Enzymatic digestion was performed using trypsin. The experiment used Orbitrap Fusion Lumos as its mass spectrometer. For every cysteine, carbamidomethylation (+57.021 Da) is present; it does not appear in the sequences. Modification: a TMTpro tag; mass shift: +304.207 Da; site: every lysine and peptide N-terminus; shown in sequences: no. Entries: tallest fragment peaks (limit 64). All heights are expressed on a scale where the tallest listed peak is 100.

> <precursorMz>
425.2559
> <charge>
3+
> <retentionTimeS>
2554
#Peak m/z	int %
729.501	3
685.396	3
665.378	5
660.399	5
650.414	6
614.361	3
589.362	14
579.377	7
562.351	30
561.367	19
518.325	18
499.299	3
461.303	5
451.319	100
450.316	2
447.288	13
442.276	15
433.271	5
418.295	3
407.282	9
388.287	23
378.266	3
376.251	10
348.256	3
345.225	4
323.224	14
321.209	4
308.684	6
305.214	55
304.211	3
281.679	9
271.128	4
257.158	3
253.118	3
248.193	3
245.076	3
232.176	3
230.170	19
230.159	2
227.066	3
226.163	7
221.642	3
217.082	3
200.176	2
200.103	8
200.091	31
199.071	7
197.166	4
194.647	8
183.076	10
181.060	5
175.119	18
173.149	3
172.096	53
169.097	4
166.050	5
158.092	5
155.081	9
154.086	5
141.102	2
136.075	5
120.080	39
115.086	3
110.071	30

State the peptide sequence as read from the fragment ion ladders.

The precursor at m/z 425.2559, charge 3+, has a neutral mass of 1272.746 Da.

y series read C-terminus first; origin at water plus a proton (19.018):
y1 175.119: +156.101 = R
y3 345.225: +170.106 = tentatively A + V, or G + L/I, order unknown
y4 442.276: +97.051 = P
y6 614.361: +172.085 = tentatively A + T, order unknown
y7 685.396: +71.035 = A
From: last y ion; to: whole peptide (MH+); difference: 588.36 = tentatively Q + R, after taking off the terminal +304.21, order unknown

Beginning at a proton (1.007), read the b ions from the N-terminus:
b1 376.251: +375.244 = A with the terminal +304.21
b2 447.288: +71.037 = A
b3 518.325: +71.037 = A
b4 589.362: +71.037 = A
b5 660.399: +71.037 = A

Together the steps give AAAAA[172.085]P[170.106]R, with each open stretch written as its mass.

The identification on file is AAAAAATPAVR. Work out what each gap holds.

Gap 172.085 -> AT (172.085)
Gap 170.106 -> AV (170.106)
Whole peptide: calculated 1272.747 Da, measured 1272.746.

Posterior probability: 99%
Fragment matches: tag ion (305.214), a4 (561.367), b3 (518.325), y1 (175.119), y4 (442.276), b4 (589.362), b2 (447.288), b1 (376.251), b5 (660.399), y1-NH3 (158.092), y3 (345.225), a1 (348.256), y2-NH3 (257.158), y4(2+) (221.642), y7 (685.396), y6 (614.361)